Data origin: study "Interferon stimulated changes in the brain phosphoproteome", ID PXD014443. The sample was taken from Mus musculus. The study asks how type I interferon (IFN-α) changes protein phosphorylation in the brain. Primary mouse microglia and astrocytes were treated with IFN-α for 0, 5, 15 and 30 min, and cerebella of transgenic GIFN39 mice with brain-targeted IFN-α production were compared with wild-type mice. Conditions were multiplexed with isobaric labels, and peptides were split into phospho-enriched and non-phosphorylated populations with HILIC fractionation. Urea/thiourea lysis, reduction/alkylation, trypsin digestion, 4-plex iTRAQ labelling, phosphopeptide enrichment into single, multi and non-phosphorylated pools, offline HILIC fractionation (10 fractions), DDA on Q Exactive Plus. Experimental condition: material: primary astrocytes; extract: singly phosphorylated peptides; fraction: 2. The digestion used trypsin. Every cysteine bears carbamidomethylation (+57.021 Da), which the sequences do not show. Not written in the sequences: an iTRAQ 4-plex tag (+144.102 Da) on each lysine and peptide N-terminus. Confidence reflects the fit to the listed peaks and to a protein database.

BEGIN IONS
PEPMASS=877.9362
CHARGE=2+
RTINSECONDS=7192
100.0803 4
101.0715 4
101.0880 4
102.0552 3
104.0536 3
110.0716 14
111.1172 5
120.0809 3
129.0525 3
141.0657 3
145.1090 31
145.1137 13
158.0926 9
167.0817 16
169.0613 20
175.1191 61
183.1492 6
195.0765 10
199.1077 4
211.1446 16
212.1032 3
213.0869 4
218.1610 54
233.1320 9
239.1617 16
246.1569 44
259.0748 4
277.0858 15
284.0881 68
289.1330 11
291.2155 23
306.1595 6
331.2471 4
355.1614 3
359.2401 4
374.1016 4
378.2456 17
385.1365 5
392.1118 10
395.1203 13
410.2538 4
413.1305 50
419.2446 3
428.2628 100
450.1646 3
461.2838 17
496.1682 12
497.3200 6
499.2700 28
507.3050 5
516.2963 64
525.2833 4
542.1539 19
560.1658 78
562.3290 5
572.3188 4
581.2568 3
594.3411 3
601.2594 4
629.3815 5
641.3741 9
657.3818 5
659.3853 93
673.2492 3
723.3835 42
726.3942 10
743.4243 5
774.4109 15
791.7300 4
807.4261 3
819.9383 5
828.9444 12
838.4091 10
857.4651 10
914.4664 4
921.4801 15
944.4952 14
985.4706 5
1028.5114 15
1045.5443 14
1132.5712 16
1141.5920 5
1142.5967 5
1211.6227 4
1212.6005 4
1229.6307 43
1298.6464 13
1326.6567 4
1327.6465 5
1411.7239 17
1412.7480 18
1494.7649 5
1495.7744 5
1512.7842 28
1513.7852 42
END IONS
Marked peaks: 175.1191 = y1, 306.1595 = y2, 419.2446 = y3, 516.2963 = y4, 629.3815 = y5, 743.4243 = y6, 857.4651 = y7, 944.4952 = y8, 1045.5443 = y9, 1132.5712 = y10, 1229.6307 = y11, 246.1569 = b1, 359.2401 = b2, 158.0926 = y1-17, 289.1330 = y2-17, 499.2700 = y4-17, 726.3942 = y6-17, 1211.6227 = y11-18, 1212.6005 = y11-17, 1298.6464 = y12-98, 1411.7239 = y13-98, 428.2628 = b3-98, 914.4664 = b8-98, 1028.5114 = b9-98, 1141.5920 = b10-98, 218.1610 = a1, 331.2471 = a2, 828.9444 = p-98^2, 601.2594 = int. PSTSNN, 104.0536 = immonium M, 145.1090 = tag ion, 1142.5967 = b10-98 M+1
Candidate: TIS[+79.9663]PSTSNNIPLMR
Estimated confidence: 99%
Competing matches: none
PTMs: phosphorylation on S3
Formula: C68[13C]3H124N20[15N]O26PS
Mass error: +1.3 ppm
Cleavages seen: 13 of 13
Precursor neutral mass: 1753.858 Da
Order not shown by the fragments: none